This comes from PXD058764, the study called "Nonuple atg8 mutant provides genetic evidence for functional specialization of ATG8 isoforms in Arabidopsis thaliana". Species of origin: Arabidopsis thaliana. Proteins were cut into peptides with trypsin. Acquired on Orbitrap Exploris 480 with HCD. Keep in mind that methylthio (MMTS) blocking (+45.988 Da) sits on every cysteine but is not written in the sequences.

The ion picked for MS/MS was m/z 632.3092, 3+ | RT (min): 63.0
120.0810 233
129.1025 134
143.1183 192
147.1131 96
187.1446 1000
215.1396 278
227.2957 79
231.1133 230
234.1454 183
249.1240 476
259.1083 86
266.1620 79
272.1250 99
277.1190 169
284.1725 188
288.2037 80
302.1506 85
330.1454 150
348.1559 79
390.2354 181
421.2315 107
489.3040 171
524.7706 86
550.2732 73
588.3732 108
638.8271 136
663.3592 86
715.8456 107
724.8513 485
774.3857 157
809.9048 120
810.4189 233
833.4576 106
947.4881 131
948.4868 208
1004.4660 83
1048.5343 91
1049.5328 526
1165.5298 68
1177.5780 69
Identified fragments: y1 +K at 147.1131, y2 +H at 284.1725, y3 +H at 421.2315, y4 +E at 550.2732, y5 +I at 663.3592, y7 +HF at 947.4881, y8 +T at 1048.5343, y8 2+ at 524.7706, y9 +E at 1177.5780, y10 2+ +V at 638.8271, y12 2+ +GN[+0.9840] at 724.8513, y13 2+ +V at 774.3857, y14 2+ +A at 809.9048, b2 +EF at 277.1190, b3 +A at 348.1559, y1-H2O at 129.1025, y2-H2O at 266.1620, y12-H2O 2+ at 715.8456, b2-H2O at 259.1083, b3-H2O at 330.1454, a2 at 249.1240, internal VGN[+0.9840] at 272.1250, Imm-F at 120.0810
Peptide call: EFAVGN[+0.9840]VETHFIEHHK (confidence 0.98)
Precursor error: +2.5 ppm
Matched intensity: 47%
Cleavages seen: 12 of 15
Measured neutral mass: 1893.906 Da
Stretches of unproven order: E1-F2, G5-N6, H10-F11